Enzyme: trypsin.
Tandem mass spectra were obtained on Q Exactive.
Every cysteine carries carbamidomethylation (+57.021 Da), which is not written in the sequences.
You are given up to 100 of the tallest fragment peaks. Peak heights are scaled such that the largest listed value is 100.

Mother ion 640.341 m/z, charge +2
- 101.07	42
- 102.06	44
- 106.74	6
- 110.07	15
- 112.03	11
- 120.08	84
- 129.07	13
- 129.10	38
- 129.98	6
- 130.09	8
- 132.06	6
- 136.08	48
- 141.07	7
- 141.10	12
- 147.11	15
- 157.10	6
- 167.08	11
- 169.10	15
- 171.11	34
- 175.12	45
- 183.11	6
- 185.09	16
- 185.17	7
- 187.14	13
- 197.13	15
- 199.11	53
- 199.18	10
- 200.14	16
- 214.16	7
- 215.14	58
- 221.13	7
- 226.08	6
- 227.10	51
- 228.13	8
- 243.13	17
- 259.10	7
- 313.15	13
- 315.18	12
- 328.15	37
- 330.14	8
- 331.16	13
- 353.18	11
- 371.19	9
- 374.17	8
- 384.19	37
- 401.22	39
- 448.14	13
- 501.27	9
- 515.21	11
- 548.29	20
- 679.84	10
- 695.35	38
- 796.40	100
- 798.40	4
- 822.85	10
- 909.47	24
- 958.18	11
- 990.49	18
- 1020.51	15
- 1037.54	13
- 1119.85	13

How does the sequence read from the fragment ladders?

The precursor is at m/z 640.341, its charge is 2+, and its neutral mass is 1278.667 Da.

y series, read from the C-terminus, beginning at water plus a proton (19.018):
y1 175.12: +156.10 = R
y3 401.22: +226.10 = tentatively E + P, order unknown
y4 548.29: +147.07 = F
y5 695.35: +147.06 = F
y6 796.40: +101.05 = T
y8 1037.54: +241.14 = tentatively L/I + Q, order unknown
From the last y ion to the whole peptide (MH+): 242.13 = tentatively E + L/I, or K + N, order unknown

b series, reading in from the N-terminus, initial value a proton (1.007):
b2 243.13: +242.12 = tentatively E + L/I, or K + N, order unknown
b3 371.19: +128.06 = Q

From b 371.19, y 796.40 and the neutral mass: 113.09 = L/I

So far the sequence reads <242.12>QLTFF<226.10>R, with masses in place of the unread parts. L = Leu or Ile.

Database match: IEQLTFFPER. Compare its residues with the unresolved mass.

242.12: IE, 242.127 by calculation
226.10: PE, 226.095 by calculation
Peptide mass: 1278.661 Da (calculated).

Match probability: 99%
Peak identities:
101.07,Imm-Q
102.06,Imm-E
120.08,Imm-F
175.12,y1
199.11,PE-CO internal
215.14,a2
227.10,PE internal
243.13,b2
353.18,b3-H2O
371.19,b3
374.17,FPE internal
384.19,y3-NH3
401.22,y3
548.29,y4
695.35,y5
796.40,y6
1020.51,y8-NH3
1037.54,y8